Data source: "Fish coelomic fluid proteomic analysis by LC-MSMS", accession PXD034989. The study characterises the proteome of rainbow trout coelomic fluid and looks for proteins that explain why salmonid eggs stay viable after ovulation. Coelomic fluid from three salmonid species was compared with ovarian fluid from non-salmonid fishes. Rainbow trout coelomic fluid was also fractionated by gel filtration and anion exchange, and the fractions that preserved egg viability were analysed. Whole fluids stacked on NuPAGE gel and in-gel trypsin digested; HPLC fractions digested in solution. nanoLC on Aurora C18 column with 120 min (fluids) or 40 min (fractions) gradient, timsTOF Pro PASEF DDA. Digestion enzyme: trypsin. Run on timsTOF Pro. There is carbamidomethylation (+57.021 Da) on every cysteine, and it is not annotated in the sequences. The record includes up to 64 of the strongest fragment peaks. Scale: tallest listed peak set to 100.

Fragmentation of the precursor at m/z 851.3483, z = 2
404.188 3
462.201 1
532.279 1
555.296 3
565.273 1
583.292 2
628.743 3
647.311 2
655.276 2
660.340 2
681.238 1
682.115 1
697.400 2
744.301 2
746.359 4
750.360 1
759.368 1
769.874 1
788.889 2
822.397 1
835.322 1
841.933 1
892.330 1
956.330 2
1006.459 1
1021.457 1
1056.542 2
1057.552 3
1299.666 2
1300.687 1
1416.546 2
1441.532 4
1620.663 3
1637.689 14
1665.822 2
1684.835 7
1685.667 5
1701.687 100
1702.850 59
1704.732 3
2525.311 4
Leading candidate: IFGQHYQM(+15.99)GCECR (confidence 0.90)
PTMs: oxidation on M8; Monoisotopic mass: 1700.6858 Da; Intensity explained: 46%; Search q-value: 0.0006; Measured neutral mass: 1700.682 Da; Residues the ladder does not order: I1-F2, G3-Q4, Q7-M8, G9-R13
Marked peaks:
404.188 3 ?
462.201 1 ?
532.279 1 ?
555.296 3 ?
565.273 1 ?
583.292 2 b5
628.743 3 y9^2
647.311 2 ?
655.276 2 ?
660.340 2 ?
681.238 1 y5
682.115 1 ?
697.400 2 ?
744.301 2 ?
746.359 4 b6
750.360 1 ?
759.368 1 ?
769.874 1 ?
788.889 2 ?
822.397 1 ?
835.322 1 ?
841.933 1 ?
892.330 1 y7-CH4SO
956.330 2 y7
1006.459 1 ?
1021.457 1 b8
1056.542 2 ?
1057.552 3 ?
1299.666 2 ?
1300.687 1 ?
1416.546 2 ?
1441.532 4 y11
1620.663 3 ?
1637.689 14 ?
1665.822 2 ?
1684.835 7 ?
1685.667 5 ?
1701.687 100 p
1702.850 59 ?
1704.732 3 ?
2525.311 4 ?